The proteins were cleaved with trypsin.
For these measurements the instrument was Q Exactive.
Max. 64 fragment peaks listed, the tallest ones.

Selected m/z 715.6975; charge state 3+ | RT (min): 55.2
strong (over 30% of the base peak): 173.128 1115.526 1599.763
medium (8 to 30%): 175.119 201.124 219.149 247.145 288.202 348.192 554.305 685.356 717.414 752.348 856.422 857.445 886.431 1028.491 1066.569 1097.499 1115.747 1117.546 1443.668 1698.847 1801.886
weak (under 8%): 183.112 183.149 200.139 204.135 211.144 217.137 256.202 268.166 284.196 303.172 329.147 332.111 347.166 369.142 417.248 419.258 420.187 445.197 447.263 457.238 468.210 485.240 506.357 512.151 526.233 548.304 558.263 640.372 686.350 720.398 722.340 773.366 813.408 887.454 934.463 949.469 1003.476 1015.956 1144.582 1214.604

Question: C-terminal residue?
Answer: Residue: arginine (R).

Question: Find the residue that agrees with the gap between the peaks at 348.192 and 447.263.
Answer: That is a gap of 99.071, so it matches valine (V) (residue mass 99.068).

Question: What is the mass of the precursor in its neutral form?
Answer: Taking the proton mass 1.00728 off the m/z and then multiplying by 3 gives 2144.071 Da.

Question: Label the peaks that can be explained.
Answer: y1 +R = 175.119, y2 +I = 288.202, y3 +E = 417.248, y4 +H = 554.305, y5 +M = 685.356, y6 +Q = 813.408, y8 +SQ = 1028.491, y9 +S = 1115.526, y9^2+ = 558.263, y10 +V = 1214.604, y12 +DN = 1443.668, y12^2+ = 722.340, y14 +GV = 1599.763, y15 +V = 1698.847, b2 +SI = 201.124, b3 +F = 348.192, b4 +V = 447.263, y9-H2O = 1097.499, b2-H2O = 183.112, b16-NH3^2+ = 856.422, a2 = 173.128, internal FV-CO = 219.149, internal FV = 247.145, internal VDN = 329.147

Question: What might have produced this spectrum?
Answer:
* SIFVVGVDNVSSQQMHEIR (0.99)

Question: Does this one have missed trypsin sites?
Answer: None were missed.